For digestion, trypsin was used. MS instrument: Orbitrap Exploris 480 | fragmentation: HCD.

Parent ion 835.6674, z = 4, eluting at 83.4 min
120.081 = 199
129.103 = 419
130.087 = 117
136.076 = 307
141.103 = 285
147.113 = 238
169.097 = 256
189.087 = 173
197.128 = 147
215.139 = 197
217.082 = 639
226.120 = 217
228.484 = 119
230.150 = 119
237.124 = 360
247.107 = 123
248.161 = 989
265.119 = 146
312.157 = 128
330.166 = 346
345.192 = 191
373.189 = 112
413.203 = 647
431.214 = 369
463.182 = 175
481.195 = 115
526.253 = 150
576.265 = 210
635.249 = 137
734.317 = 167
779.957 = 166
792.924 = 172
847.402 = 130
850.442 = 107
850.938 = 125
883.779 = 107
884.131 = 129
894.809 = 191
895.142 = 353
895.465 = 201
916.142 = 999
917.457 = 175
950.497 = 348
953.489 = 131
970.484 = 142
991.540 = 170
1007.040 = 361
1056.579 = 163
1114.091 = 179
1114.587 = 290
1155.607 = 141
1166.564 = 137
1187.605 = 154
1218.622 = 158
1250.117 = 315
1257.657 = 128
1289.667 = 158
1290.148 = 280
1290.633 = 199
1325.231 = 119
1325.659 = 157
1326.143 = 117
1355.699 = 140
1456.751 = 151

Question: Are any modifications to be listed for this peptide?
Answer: Yes. Modification list: oxidation on M10.

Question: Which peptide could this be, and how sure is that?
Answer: TDITYPAGFM[Oxidation]DVISIDKTGENFRLIYDTK
P(correct): 99%
Close rivals: n/a

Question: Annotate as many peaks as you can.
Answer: 916.14 = y24^3, 248.16 = y2, 413.20 = b4-H2O, 217.08 = b2, 129.10 = y1-H2O, 431.21 = b4, 1007.04 = y17^2, 237.12 = internal TY-CO, 950.50 = y16^2, 330.17 = b3, 136.08 = Imm-Y, 1114.59 = y19^2 iso1, 141.10 = internal PA-CO, 169.10 = internal PA, 147.11 = y1, 226.12 = internal PAG, 576.27 = b5-H2O, 120.08 = Imm-F, 215.14 = internal IT, 1114.09 = y19^2, 189.09 = a2, 792.92 = y13^2, 1056.58 = y18^2, 1187.61 = y20^2, 1456.75 = y12, 526.25 = y4, 197.13 = internal IT-H2O, 265.12 = internal TY, 970.48 = y25^3, 1155.61 = y20-CH4SO^2, 1355.70 = y11, 635.25 = internal PAGFM[Oxidation]D, 312.16 = b3-H2O, 850.94 = y14^2 iso1, 247.11 = internal TY-H2O, 230.15 = y2-H2O, 130.09 = y1-NH3, 373.19 = internal PAGF, 850.44 = y14^2, 883.78 = y23^3

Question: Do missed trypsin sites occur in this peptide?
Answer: Yes; the enzyme missed 2, after K17 and R23.